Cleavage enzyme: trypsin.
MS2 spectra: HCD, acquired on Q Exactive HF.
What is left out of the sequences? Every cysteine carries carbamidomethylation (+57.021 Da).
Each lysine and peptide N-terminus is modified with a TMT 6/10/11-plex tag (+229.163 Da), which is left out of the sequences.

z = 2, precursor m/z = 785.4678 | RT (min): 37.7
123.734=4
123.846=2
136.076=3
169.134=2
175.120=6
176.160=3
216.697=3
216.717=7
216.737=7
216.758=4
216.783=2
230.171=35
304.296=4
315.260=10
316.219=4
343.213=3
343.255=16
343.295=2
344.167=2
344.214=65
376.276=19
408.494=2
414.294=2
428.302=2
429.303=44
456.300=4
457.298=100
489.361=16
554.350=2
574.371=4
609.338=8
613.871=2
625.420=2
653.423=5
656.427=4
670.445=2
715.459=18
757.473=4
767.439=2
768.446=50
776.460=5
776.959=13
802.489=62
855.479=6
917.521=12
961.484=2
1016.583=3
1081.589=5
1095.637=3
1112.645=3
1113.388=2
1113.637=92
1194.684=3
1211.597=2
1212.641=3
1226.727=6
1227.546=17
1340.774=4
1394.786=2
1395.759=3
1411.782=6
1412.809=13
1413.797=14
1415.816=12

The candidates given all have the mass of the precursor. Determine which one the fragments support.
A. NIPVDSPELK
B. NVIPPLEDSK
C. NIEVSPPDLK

Best fit: A
Matches among the b and y ions: 15 for A, 6 for B and 8 for C.

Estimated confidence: 99%
Assigned peaks: y_1 = 376.276, y_2 = 489.361, y_4 = 715.459, y_5 = 802.489, y_6 = 917.521, y_7 = 1016.583, y_8 = 1113.637, y_9 = 1226.727, y_9^2 = 613.871, b_1 = 344.214, b_2 = 457.298, b_3 = 554.350, b_4 = 653.423, b_5 = 768.446, b_6 = 855.479, y_8-18 = 1095.637, a_1 = 316.219, a_2 = 429.303, a_4 = 625.420, p-18^2 = 776.460, p-17^2 = 776.959, tag ion = 230.171